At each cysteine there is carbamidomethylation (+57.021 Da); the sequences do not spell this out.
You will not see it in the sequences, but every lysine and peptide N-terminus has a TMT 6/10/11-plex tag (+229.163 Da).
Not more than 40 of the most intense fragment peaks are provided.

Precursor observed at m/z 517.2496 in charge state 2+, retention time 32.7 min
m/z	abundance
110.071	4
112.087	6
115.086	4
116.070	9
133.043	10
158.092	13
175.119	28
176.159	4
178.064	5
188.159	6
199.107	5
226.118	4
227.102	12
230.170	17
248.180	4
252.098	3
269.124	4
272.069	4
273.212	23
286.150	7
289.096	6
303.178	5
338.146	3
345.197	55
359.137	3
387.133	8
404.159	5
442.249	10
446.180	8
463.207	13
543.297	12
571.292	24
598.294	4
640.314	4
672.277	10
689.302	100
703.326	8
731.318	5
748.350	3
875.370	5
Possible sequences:
1. N[Deamidated]PECGAR (confidence 0.70)
2. another sequence or form (confidence 0.30)
Precursor neutral mass: 1032.485 Da
Fragment ions: {"y1": 175.119, "y3": 303.178, "y4": 463.207, "y6": 689.302, "b1": 345.197, "b2": 442.249, "b3": 571.292, "b4": 731.318, "y1-NH3": 158.092, "y3-NH3": 286.150, "y4-NH3": 446.180, "y6-NH3": 672.277, "a3": 543.297, "a4": 703.326, "internal PE-CO": 199.107, "internal PE": 227.102, "internal CGA": 289.096, "internal PEC": 387.133, "immonium R-NH3": 112.087, "immonium C(cam)": 133.043, "tag ion": 230.170}

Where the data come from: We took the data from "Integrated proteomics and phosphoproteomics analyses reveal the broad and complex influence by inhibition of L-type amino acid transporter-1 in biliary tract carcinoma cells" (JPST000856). Organism: Homo sapiens. Conditions of this sample: strain: KKU-213; material: biliary tract cancer cells; extract: whole proteome. Proteolysis was carried out with trypsin. The mass spectrometer was Q Exactive.